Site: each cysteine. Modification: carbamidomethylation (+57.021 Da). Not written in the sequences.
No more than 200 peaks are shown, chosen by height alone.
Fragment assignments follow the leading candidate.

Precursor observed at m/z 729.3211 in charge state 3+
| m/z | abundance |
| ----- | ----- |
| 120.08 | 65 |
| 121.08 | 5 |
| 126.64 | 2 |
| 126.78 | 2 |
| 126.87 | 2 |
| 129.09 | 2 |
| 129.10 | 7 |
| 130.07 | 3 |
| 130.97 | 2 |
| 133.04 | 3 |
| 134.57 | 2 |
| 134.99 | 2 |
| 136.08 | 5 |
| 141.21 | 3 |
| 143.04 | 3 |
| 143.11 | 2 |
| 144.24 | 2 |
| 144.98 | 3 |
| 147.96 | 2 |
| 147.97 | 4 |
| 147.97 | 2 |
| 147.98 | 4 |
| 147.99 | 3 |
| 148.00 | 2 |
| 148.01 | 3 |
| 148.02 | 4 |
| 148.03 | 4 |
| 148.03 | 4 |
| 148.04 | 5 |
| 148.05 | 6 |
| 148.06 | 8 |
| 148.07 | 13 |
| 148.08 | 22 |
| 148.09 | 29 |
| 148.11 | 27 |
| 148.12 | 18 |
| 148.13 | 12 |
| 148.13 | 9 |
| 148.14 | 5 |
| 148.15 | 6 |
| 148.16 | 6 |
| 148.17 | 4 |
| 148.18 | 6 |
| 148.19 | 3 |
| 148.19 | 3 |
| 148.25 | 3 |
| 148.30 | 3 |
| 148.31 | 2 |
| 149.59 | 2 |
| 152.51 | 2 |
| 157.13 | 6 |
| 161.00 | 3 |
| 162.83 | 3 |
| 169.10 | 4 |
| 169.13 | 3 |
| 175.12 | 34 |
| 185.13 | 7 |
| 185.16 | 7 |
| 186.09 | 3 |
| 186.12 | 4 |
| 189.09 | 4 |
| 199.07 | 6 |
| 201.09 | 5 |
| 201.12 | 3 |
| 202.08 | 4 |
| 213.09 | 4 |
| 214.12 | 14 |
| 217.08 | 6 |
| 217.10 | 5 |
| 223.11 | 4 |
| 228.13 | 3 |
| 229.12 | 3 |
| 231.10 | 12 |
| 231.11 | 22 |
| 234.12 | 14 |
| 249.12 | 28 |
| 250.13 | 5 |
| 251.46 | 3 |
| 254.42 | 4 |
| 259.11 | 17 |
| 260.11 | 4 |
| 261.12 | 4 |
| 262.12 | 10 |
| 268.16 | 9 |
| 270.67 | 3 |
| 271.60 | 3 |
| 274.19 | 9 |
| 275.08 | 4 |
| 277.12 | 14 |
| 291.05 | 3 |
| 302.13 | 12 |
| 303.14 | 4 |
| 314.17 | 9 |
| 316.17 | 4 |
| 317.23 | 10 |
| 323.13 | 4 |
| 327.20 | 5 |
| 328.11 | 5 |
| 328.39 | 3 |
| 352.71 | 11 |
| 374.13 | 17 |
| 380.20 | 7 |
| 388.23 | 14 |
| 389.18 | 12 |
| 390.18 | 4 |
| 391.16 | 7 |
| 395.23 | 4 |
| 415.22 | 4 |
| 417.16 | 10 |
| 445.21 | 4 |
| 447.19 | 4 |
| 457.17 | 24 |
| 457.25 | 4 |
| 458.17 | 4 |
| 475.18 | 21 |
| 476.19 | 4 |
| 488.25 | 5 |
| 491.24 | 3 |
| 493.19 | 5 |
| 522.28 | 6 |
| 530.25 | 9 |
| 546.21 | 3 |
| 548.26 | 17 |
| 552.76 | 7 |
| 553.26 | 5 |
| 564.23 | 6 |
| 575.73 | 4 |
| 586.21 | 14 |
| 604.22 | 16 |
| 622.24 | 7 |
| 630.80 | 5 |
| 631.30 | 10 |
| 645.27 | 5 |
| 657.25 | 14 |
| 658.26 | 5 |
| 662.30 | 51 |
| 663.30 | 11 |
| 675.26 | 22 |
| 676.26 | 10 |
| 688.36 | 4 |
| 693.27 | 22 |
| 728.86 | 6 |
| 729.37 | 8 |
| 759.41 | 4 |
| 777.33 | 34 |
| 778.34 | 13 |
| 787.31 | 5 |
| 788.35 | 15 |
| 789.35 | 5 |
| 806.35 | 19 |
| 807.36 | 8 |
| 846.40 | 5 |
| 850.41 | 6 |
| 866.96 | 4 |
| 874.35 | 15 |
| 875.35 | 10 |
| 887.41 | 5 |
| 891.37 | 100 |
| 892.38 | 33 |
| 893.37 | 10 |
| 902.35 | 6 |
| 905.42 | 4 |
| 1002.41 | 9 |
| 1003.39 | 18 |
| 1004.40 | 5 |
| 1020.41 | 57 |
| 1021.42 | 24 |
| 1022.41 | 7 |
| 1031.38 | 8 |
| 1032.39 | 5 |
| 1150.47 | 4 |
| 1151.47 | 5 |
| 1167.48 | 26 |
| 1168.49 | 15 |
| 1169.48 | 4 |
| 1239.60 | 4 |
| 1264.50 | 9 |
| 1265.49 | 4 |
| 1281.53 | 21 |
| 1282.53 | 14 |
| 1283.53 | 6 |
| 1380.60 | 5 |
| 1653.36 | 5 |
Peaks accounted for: 175.12: y1, 274.19: y2, 388.23: y3, 548.26: y4, 662.30: y5, 777.33: y6, 891.37: y7, 1020.41: y8, 1167.48: y9, 1281.53: y10, 1380.60: y11, 277.12: b2, 493.19: b4, 622.24: b5, 693.27: b6, 806.35: b7, 905.42: b8, 530.25: y4-18, 645.27: y5-17, 874.35: y7-17, 1002.41: y8-18, 1003.39: y8-17, 575.73: y9-17^2, 1264.50: y10-17, 259.11: b2-18, 374.13: b3-18, 475.18: b4-18, 604.22: b5-18, 675.26: b6-18, 788.35: b7-18, 887.41: b8-18, 249.12: a2, 157.13: AL-28 internal, 185.13: AL internal, 186.12: VN-28 internal, 189.09: DT-28 internal, 199.07: DT-18 internal, 201.09: EA internal, 213.09: TE-18 internal, 214.12: VN internal, 217.08: DT internal, 231.10: TE internal, 234.12: NF-28 internal, 262.12: NF internal, 275.08: NC internal, 302.13: TEA internal, 314.17: EAL internal, 327.20: LVN internal, 391.16: NFE internal, 415.22: TEAL internal, 417.16: DTEA internal, 120.08: F immonium, 133.04: C(cam) immonium, 121.08: F immonium 13C, 250.13: a2 13C, 260.11: b2-18 13C, 303.14: TEA internal 13C, 476.19: b4-18 13C, 663.30: y5 13C, 676.26: b6-18 13C, 778.34: y6 13C, 807.36: b7 13C, 875.35: y7-17 13C, 892.38: y7 13C, 893.37: y7 13C2, 1004.40: y8-17 13C, 1021.42: y8 13C, 1022.41: y8 13C2, 1168.49: y9 13C, 1169.48: y9 13C2, 1265.49: y10-17 13C, 1282.53: y10 13C, 1283.53: y10 13C2
Ranked matches:
* EFDTEALVNFENDNCNVR, 0.99
Modified residues: only the fixed ones; Error: +1.5 ppm; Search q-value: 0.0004; Residues whose order the peaks leave open: E1-F2, D3-T4

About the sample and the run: Enzyme: trypsin. The mass spectrometer was Orbitrap Fusion.